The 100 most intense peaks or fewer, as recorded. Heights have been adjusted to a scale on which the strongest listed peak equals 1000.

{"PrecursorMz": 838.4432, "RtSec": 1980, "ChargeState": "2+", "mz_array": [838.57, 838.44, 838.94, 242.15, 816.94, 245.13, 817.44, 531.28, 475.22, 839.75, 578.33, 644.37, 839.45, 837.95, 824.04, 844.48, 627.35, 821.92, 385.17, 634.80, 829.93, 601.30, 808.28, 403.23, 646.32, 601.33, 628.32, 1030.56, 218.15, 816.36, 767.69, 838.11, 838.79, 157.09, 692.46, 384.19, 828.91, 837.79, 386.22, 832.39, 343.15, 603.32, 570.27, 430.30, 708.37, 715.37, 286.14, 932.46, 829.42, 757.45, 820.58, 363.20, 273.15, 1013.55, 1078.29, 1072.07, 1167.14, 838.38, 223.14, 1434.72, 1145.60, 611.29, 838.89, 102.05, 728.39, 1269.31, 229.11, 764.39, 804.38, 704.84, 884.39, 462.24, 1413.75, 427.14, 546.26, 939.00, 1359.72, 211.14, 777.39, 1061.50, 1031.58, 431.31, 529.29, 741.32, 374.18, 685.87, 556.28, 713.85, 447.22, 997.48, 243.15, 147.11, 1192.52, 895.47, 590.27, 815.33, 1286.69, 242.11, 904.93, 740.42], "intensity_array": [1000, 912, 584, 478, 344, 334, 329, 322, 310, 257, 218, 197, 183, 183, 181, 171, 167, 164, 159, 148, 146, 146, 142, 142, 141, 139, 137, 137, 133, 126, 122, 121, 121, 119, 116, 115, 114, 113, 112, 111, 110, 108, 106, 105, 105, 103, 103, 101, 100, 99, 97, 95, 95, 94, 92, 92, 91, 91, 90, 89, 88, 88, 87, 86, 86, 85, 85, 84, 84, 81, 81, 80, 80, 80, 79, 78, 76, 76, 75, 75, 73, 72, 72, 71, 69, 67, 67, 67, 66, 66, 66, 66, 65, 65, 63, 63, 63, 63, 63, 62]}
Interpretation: MLETK[+43.0058]WSLLQQQK
Estimated confidence: 0.90
Bonds covered: 10 of 12
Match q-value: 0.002
Protein match: Keratin, type II cytoskeletal 8 (KRT8, P05787)
Species: Homo sapiens
Order not fixed by the main ion series: M1-L2
Assigned peaks: 102.05 -> imm(E) | 147.11 -> y1 | 245.13 -> b2 | 374.18 -> b3 | 403.23 -> y3 | 447.22 -> a4 | 475.22 -> b4 | 531.28 -> y4 | 546.26 -> int. TK[+43.0058]WS | 601.33 -> y9^2 | 627.35 -> y5-17 | 628.32 -> b5-18 | 644.37 -> y5 | 646.32 -> b5 | 740.42 -> y6-17 | 757.45 -> y6 | 829.93 -> precursor-17^2 | 832.39 -> b6 | 838.44 -> precursor^2 | 844.48 -> y7 | 1013.55 -> y8-17 | 1030.56 -> y8 | 1145.60 -> b9 | 1413.75 -> y11-18

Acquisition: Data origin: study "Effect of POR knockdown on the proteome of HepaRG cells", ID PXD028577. Species: Homo sapiens. Experimental condition: strain: HepaRG; material: differentiated HepaRG cells; genotype: vector control. Peptides were produced with trypsin as the protease. Acquisition was done on 6550 iFunnel Q-TOF LC/MS.